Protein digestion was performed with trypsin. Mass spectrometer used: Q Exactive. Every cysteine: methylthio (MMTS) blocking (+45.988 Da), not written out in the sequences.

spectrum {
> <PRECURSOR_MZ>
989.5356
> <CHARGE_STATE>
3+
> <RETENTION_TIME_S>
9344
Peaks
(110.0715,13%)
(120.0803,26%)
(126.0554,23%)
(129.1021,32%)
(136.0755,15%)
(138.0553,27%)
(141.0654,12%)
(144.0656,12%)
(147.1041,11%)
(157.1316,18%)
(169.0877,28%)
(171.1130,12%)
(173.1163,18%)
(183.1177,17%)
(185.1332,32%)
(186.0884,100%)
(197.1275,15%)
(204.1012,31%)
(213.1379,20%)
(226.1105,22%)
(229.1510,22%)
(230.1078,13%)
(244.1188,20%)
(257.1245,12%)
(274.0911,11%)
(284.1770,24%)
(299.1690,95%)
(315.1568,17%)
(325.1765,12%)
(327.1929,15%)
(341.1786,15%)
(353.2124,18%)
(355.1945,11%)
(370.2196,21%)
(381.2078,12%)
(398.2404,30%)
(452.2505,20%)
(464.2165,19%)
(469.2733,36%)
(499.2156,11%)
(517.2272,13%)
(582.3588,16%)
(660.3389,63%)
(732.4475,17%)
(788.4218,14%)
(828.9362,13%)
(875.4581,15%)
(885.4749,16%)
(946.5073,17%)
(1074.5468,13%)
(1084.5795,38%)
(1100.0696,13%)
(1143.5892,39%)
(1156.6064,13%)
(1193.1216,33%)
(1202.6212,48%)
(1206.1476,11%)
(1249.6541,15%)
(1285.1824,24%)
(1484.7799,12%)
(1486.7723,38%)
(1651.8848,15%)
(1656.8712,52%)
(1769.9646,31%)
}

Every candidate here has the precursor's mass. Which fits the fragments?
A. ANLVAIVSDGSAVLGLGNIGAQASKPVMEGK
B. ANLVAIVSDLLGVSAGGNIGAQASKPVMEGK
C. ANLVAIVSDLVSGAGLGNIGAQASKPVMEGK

Final answer: A, ANLVAIVSDGSAVLGLGNIGAQASKPVMEGK. Ion types: b and y; matched: 23 for A, 19 for B and 21 for C.

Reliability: 0.99
Peak assignments:
* 129.10 = y1-H2O
* 171.11 = int(VA)
* 186.09 = b2
* 197.13 = int(PV)
* 257.12 = int(GAQ)
* 299.17 = b3
* 381.21 = b4-NH3
* 398.24 = b4
* 452.25 = b5-NH3
* 464.22 = y4
* 469.27 = b5
* 582.36 = b6
* 660.34 = y6
* 788.42 = y7
* 828.94 = y17 2+
* 875.46 = y8
* 885.47 = y18 2+
* 946.51 = y9
* 1074.55 = y10
* 1100.07 = y23 2+
* 1143.59 = y24 2+
* 1193.12 = y25 2+
* 1202.62 = y12
* 1249.65 = y26 2+
* 1285.18 = y27 2+
* 1486.77 = y15
* 1651.88 = b18
* 1656.87 = y17
* 1769.96 = y18